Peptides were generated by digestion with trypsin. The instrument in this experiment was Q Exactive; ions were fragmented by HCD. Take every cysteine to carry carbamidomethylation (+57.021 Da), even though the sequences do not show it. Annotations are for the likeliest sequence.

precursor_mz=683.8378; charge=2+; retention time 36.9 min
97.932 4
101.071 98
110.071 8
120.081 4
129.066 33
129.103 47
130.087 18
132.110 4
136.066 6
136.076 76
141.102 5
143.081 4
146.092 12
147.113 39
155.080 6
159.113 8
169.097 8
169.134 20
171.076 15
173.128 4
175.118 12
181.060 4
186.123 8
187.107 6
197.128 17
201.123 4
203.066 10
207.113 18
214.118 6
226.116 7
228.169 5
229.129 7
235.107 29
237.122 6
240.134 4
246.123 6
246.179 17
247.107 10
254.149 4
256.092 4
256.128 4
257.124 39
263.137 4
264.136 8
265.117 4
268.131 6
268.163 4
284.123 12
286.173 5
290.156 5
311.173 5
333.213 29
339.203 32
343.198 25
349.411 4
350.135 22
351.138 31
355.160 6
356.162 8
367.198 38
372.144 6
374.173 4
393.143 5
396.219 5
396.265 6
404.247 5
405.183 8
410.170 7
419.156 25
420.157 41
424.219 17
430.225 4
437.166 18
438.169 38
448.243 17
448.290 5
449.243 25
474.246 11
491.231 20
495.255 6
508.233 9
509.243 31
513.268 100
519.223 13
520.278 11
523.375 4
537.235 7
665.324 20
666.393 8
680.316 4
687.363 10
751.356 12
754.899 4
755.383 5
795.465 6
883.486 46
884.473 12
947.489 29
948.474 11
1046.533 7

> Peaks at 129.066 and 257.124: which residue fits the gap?
The match is glutamine (Q): gap 128.058, residue mass 128.059.

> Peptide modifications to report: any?
Yes, the peptide carries oxidation on M8.

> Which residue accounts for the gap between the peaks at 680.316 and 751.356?
The gap equals 71.040 and corresponds to alanine (A), which has a residue mass of 71.037.

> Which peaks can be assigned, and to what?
[(147.113, "y1"), (404.247, "y4"), (680.316, "y6"), (751.356, "y7"), (947.489, "y9"), (474.246, "y9++"), (129.066, "b2"), (257.124, "b3"), (129.103, "y1-H2O"), (130.087, "y1-NH3"), (687.363, "y7-CH4SO"), (883.486, "y9-CH4SO"), (101.071, "a2"), (229.129, "a3"), (268.163, "internal PVA"), (136.076, "immonium Y")]

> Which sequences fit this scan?
GAQYPVAM[Oxidation]EGSLK [98%]

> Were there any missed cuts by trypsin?
Zero missed sites.